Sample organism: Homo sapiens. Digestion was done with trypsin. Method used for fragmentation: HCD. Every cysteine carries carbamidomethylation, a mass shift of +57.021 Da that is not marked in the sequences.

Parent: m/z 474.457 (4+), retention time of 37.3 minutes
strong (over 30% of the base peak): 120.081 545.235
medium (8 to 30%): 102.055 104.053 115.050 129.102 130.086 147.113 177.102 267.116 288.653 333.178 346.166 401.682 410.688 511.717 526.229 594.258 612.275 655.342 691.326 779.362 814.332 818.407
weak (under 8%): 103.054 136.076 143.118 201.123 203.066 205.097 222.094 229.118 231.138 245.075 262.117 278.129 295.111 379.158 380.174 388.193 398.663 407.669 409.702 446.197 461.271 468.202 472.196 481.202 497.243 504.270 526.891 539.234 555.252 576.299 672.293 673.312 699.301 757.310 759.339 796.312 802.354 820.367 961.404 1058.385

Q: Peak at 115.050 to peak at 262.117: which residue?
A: Here the gap is 147.067, a match for phenylalanine (F) with its residue mass of 147.068.

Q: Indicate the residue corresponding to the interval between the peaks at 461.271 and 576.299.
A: Observed 115.028, residue mass 115.027, matched to aspartate (D).

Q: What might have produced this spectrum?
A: {"GGFGPRDADSDEN[Deamidated]DKGEK": 0.99}

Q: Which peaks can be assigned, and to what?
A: y1+ = 147.113, y3+ = 333.178, y4+ = 461.271, y4++ = 231.138, y5+ = 576.299, y5++ = 288.653, y6+ = 691.326, y6++ = 346.166, y7+ = 820.367, y7++ = 410.688, y8++ = 468.202, y9++ = 511.717, y14+++ = 526.229, y15+++ = 545.235, y16+++ = 594.258, b2+ = 115.050, b3+ = 262.117, y1-H2O+ = 129.102, y1-NH3+ = 130.086, y6-H2O+ = 673.312, y7-H2O+ = 802.354, y7-H2O++ = 401.682, b10-NH3++ = 472.196, GF-CO internal = 177.102, DS internal = 203.066, GF internal = 205.097, DE internal = 245.075, PRDAD internal = 555.252, imm E = 102.055, imm F = 120.081

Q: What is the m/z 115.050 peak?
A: The peak at m/z 115.050 is the ion b2+, which here means the first 2 residues (GG), charge 1+.

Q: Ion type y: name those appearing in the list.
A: y1, y3, y4, y5, y6, y7, y8, y9, y14, y15 and y16.

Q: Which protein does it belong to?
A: Pumilio homolog 1 (PUM1, Q14671), residues 238 to 255.